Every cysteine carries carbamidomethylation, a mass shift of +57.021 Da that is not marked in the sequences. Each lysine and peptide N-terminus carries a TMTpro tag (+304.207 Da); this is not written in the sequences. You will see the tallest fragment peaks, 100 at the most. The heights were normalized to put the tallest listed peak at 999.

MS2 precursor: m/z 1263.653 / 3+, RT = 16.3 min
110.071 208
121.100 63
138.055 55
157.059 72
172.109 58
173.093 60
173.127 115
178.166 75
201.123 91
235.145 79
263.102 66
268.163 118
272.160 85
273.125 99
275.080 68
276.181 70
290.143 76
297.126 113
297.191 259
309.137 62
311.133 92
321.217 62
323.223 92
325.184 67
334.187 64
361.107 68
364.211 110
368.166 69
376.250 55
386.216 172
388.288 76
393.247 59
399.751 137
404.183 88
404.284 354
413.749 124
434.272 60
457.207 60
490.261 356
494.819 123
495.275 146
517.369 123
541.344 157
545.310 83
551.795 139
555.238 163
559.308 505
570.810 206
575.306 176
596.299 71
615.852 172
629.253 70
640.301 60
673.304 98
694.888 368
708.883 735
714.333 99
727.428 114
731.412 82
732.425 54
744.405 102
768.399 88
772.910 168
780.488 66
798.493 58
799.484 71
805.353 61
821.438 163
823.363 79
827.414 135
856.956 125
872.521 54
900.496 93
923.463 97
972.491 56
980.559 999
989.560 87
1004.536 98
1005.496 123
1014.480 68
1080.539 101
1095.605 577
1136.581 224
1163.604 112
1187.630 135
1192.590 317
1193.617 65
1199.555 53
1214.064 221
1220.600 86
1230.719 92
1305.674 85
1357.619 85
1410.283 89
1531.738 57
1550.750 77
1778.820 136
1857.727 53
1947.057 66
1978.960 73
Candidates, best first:
1. VHWVYQLGEAGPAVLSIDEDIGEQFAAVSLDR	99%
Modifications: only the fixed ones; Calculated monoisotopic mass: 3787.9382 Da; Matched intensity: 33%; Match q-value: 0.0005; Protein: Laminin subunit alpha-5 (LAMA5, O15230); Species: Homo sapiens; Neutral mass: 3787.937 Da
Peak labels: {"y(2)": 290.143, "y(4)": 490.261, "y(7)": 731.412, "y(11)": 1192.590, "y(12)": 1305.674, "b(1)": 404.284, "b(2)": 541.344, "b(3)": 727.428, "b(3)(2+)": 364.211, "b(4)(2+)": 413.749, "b(5)": 989.560, "b(5)(2+)": 495.275, "b(6)(2+)": 559.308, "b(7)": 1230.719, "b(7)(2+)": 615.852, "b(9)(2+)": 708.883, "b(10)(2+)": 744.405, "b(11)(2+)": 772.910, "b(12)(2+)": 821.438, "b(13)(2+)": 856.956, "y(14)-H2O": 1531.738, "internal PAV": 268.163, "H immonium": 110.071}

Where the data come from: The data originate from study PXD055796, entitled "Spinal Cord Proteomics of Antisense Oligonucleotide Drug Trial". The sample was sourced from Homo sapiens. Recorded for this sample: run type: fraction series; material: spinal cord tissue; extract: high-pH reversed-phase peptide fraction; fraction: 86. Proteins were digested with trypsin. Fragmentation: HCD; instrument: Orbitrap Astral.